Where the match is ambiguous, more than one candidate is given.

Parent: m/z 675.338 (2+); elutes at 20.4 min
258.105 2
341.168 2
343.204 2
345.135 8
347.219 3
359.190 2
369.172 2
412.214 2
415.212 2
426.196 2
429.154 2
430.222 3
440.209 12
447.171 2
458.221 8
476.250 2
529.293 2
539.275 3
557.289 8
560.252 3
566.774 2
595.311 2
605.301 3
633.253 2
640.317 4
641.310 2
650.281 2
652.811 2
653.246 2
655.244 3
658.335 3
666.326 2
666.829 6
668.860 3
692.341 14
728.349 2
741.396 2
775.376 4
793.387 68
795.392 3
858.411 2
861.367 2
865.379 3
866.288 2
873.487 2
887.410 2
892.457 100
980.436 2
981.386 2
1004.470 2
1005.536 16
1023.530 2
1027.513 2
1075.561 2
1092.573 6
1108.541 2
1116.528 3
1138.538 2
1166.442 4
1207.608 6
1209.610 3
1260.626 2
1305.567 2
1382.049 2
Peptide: AADSIVTSEELSK
Conf.: 99%
Mods: none | Formula: C56H96N14O24 | Calculated monoisotopic mass: 1348.6722 Da | Explained intensity: 76% | From protein: GYF domain-containing protein (PDIGIT_LOCUS6418, A0A9W4XLY1) | Organism: Periconia digitata | Measured neutral mass: 1348.661 Da | Order not shown by the fragments: E9-L11, S12-K13
Fragment assignments: {"y5": 605.301, "y6": 692.341, "y7": 793.387, "y8": 892.457, "y9": 1005.536, "y10": 1092.573, "y11": 1207.608, "b3": 258.105, "b4": 345.135, "b5": 458.221, "b6": 557.289, "b7": 658.335, "b11": 1116.528, "y7-H2O": 775.376, "y12-H2O": 1260.626, "b5-H2O": 440.209, "b6-H2O": 539.275, "b7-H2O": 640.317, "a6": 529.293, "precursor-H2O^2": 666.326, "precursor-NH3^2": 666.829, "int. DSIV": 415.212, "int. TSEE": 447.171}

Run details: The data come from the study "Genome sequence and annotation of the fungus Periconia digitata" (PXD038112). Taxonomy: Periconia digitata. Sample details: strain: Y3 (CNCM I-4278); material: mycelium. Digest: trypsin. The instrument used was timsTOF Pro.